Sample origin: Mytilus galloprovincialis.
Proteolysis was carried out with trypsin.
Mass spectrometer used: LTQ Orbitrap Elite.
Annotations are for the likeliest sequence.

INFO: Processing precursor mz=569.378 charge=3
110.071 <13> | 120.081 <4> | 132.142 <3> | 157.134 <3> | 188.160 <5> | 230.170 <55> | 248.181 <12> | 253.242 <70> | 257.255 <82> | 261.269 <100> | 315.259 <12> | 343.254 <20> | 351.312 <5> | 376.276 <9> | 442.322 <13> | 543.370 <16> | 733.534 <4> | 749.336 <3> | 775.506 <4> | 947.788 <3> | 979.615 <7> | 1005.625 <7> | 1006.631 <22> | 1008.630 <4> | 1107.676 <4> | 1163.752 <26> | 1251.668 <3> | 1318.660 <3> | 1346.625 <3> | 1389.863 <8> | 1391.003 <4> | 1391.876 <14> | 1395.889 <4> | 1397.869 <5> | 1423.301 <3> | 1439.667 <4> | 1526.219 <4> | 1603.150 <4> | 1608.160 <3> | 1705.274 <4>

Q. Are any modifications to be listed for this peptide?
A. Yes. Modification(s): a TMT 6/10/11-plex tag on the N-terminus, a TMT 6/10/11-plex tag on K8 and a TMT 6/10/11-plex tag on K9.

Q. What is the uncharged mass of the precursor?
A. From (m/z − 1.00728) × 3 we get 1705.112 Da.

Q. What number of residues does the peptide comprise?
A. A total of 9 residues.

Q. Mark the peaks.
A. 376.28 is y1 +K(+229.16); 733.53 is y2 +K(+229.16); 1163.75 is y6; 343.25 is b1 +(+229.16)-L; 442.32 is b2 +V; 543.37 is b3 +T; 315.26 is a1; 120.08 is F immonium; 230.17 is tag ion

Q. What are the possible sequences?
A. (+229.16)-LVTPFSVK(+229.16)K(+229.16) (98%)

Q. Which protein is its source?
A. Dolichyl-diphosphooligosaccharide--protein glycosyltransferase subunit 1 (MGAL_10B066712, A0A8B6DCU4), residues 79 to 87.